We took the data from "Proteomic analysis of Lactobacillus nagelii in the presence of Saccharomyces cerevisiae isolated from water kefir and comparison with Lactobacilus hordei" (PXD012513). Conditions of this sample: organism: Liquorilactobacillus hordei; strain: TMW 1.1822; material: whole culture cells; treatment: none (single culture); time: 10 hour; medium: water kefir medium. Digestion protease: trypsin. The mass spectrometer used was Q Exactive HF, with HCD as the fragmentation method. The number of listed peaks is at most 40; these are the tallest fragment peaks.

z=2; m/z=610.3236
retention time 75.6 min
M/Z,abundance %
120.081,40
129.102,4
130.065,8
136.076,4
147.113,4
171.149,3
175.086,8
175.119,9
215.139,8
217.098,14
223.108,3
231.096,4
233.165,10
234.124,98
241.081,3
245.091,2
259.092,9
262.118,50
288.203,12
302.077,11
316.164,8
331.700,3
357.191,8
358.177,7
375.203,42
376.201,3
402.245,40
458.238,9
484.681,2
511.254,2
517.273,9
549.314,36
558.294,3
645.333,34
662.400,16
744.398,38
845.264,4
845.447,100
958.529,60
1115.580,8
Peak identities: y1 at 175.119, y2 at 288.203, y3 at 402.245, y4 at 517.273, y5 at 645.333, y6 at 744.398, y7 at 845.447, y8 at 958.529, b2 at 262.118, b3 at 375.203, b2-NH3 at 245.091, b3-H2O at 357.191, b3-NH3 at 358.177, b4-H2O at 458.238, b5-NH3 at 558.294, a2 at 234.124, internal LT at 215.139, imm. F at 120.081
Call: NFLTVQDNLR, 99%
PTMs: none; Molecular formula: C53H86N16O17; Error: -2.5 ppm; Explained intensity: 77%; Bond coverage: 8 of 9; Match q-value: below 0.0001; Stretches of unproven order: N1-F2